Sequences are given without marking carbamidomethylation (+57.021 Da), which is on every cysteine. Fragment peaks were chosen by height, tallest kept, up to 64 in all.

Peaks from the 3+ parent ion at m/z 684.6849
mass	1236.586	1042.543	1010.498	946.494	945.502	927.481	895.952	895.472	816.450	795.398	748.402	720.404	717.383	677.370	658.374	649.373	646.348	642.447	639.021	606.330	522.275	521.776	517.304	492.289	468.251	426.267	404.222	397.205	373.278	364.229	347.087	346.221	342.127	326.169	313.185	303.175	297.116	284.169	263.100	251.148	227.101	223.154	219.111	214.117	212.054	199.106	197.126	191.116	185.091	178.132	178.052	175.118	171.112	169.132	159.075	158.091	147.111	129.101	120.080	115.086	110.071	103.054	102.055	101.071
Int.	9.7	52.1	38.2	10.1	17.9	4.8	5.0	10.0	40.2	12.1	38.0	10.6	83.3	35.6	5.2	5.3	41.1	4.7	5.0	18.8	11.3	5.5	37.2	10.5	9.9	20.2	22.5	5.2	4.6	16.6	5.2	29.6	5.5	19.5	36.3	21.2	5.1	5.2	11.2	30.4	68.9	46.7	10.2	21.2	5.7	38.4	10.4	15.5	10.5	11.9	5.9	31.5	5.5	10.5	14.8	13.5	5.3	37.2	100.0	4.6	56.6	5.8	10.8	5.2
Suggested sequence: HIIQGGAAFDPEVAEITGAR
P(correct): 99%
Elemental formula: C90H142N26O29 | Monoisotopic mass: 2051.0436 Da | Mass error: -5.2 ppm | Share of listed intensity explained: 79% | Backbone bonds with an ion: 16 of 19 | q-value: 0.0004 | Protein: ATP-dependent RNA helicase (SCO4096, Q9RKJ0) | Position in protein: 426-445 | Taxon: Streptomyces coelicolor
Peak annotations:
120.080: Imm-F
717.383: y7
227.101: PE internal
110.071: Imm-H
1042.543: y10
223.154: a2
646.348: y6
816.450: y8
199.106: PE-CO internal
1010.498: b10
748.402: b8
517.304: y5
677.370: b7
175.118: y1
251.148: b2
346.221: b3-H2O
404.222: y4
303.175: y3
326.169: PEV internal
606.330: b6
945.502: y9
364.229: b3
191.116: AF-CO internal
159.075: TG internal
158.091: y1-NH3
263.100: FD internal
102.055: Imm-E
720.404: a8
492.289: b4
219.111: AF internal
895.472: b9
1236.586: b12
171.112: VA internal
521.776: y10++
342.127: DPE internal
649.373: a7
397.205: PEVA internal
101.071: Imm-Q
927.481: y9-H2O

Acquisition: This sample is of Streptomyces coelicolor A3(2) origin. The sample: strain: A3(2); material: 70S ribosome fraction; genotype: wblC deletion mutant; treatment: tetracycline; dose: 0.25 µg/ml; time: 2 h. Peptides were produced with trypsin as the protease. For these measurements the instrument was Q Exactive and fragmentation was done by HCD.